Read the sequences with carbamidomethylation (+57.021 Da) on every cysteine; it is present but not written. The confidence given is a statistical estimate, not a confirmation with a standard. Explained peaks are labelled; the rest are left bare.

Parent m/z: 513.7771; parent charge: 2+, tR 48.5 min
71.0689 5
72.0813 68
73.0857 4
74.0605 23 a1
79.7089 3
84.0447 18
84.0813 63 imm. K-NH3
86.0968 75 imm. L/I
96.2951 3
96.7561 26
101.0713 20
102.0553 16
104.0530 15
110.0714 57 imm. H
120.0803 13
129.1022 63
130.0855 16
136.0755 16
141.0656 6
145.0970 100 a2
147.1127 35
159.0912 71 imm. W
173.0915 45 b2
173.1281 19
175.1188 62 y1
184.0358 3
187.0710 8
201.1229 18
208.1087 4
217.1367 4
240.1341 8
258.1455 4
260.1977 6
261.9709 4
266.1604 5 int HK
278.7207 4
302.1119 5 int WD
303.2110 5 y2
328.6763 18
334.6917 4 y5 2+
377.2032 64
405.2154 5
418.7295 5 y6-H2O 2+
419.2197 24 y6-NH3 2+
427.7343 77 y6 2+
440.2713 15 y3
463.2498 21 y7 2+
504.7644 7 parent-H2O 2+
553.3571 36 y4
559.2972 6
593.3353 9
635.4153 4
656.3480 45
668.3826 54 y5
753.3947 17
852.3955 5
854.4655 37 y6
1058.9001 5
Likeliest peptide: TAWDLHKR
P(correct): 0.99
Next best: none
Modified residues: none; Error: -1.0 ppm; Intensity explained: 57%; From protein: Proline iminopeptidase (TRIADDRAFT_37422, B3RT61); Position in protein: 279-286; Measured neutral mass: 1025.540 Da

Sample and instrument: This one is from Trichoplax sp. H2. Experimental condition: material: whole animals. The proteins had been digested by trypsin. Instrument and fragmentation method: Q Exactive, HCD.